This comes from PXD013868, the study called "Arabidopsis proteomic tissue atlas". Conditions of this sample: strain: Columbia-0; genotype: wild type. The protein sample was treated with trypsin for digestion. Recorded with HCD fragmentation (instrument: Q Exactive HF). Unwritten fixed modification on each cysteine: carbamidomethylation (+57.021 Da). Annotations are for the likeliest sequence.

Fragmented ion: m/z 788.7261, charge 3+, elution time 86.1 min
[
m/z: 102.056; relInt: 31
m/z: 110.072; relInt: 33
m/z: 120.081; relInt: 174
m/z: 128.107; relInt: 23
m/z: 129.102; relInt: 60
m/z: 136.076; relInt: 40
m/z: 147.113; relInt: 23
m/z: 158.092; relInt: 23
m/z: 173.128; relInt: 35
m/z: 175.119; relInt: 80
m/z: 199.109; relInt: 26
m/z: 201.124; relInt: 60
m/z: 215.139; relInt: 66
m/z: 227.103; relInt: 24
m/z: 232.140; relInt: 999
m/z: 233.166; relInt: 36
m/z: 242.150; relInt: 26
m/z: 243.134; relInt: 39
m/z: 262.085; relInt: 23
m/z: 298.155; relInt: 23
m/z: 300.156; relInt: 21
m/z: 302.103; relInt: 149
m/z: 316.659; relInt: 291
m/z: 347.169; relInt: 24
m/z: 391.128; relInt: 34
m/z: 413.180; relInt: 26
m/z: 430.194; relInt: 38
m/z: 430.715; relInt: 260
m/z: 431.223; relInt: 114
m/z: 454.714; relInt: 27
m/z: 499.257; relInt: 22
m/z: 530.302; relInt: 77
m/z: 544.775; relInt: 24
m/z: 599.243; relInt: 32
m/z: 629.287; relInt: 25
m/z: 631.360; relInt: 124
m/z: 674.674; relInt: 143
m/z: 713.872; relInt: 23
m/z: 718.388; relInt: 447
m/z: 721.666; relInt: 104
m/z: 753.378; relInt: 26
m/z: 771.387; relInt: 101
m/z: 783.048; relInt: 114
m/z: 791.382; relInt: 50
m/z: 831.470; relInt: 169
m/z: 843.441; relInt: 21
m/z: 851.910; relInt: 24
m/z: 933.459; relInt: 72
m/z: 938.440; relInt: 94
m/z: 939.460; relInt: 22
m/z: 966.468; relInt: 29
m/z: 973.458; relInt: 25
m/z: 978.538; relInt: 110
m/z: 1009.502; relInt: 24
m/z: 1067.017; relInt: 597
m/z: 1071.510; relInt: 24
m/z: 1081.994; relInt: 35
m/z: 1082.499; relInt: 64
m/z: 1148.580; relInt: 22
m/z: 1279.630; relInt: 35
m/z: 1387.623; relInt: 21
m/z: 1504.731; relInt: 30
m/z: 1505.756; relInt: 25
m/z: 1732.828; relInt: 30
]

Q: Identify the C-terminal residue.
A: It is arginine (R).

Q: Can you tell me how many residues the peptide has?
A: Number of residues: 19.

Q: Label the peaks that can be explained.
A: 175.119 (y1+), 232.140 (y2+), 347.169 (y3+), 316.659 (y5++), 430.715 (y7++), 544.775 (y9++), 713.872 (y12++), 851.910 (y14++), 933.459 (y15++), 674.674 (y16+++), 499.257 (b4+), 791.382 (b6+), 938.440 (b7+), 1148.580 (b9+), 1504.731 (b12+), 1732.828 (b14+), 1009.502 (b16++), 1067.017 (b17++), 158.092 (y1-NH3+), 1071.510 (y9-NH3+), 783.048 (precursor-NH3+++), 242.150 (int(LQ)), 102.056 (E immonium), 120.081 (F immonium), 136.076 (Y immonium)

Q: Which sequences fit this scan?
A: INDRYEFPLQLDLDREDGR
P(correct): 0.99